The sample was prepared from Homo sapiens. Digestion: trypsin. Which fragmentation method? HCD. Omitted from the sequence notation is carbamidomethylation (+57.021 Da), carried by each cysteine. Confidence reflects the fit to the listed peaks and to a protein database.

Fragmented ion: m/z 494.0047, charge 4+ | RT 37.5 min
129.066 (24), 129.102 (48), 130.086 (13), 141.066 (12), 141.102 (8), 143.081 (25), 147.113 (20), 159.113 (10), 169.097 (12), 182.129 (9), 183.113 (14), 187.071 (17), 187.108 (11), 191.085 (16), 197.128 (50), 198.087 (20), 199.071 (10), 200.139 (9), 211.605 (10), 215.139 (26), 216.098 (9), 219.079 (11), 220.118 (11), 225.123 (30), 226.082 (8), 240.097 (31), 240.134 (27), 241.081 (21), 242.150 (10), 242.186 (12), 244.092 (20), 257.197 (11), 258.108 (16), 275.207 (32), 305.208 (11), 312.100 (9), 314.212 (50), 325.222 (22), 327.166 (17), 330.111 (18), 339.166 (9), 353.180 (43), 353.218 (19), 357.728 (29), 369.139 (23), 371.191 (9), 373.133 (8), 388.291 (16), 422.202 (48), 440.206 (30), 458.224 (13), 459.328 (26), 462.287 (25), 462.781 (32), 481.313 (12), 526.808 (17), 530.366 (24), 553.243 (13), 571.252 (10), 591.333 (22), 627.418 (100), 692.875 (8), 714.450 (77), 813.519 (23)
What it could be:
#1 ELQSMADQEQVSPAAIKK | 0.98
Calculated monoisotopic mass: 1971.9935 Da; Intensity explained: 74%; Cleavages seen: 11 of 17; Protein's organism: Homo sapiens; Residues whose order the peaks leave open: E1-Q3, A6-Q10
Labelled peaks: 129.102 y(1)-H2O; 130.086 y(1)-NH3; 141.102 PA-CO internal; 143.081 AA internal; 147.113 y(1); 159.113 VS-CO internal; 169.097 PA internal; 187.071 AD internal; 187.108 VS internal; 191.085 SM-CO internal; 198.087 QS-H2O internal; 215.139 a(2); 216.098 QS internal; 219.079 SM internal; 225.123 b(2)-H2O; 240.097 QE-H2O internal; 240.134 PAA internal; 242.150 LQ internal; 242.186 IK internal; 244.092 DQ internal; 257.197 y(2)-H2O; 258.108 QE internal; 275.207 y(2); 314.212 y(6)++; 327.166 SPAA internal; 353.180 b(3)-H2O; 353.218 PAAI internal; 357.728 y(7)++; 371.191 b(3); 373.133 DQE internal; 388.291 y(3); 458.224 b(4); 459.328 y(4); 462.287 y(9)-H2O++; 462.781 y(9)-NH3++; 481.313 PAAIK internal; 526.808 y(10)-H2O++; 530.366 y(5); 571.252 b(5)-H2O; 591.333 y(11)-NH3++; 627.418 y(6); 692.875 y(13)++; 714.450 y(7); 813.519 y(8)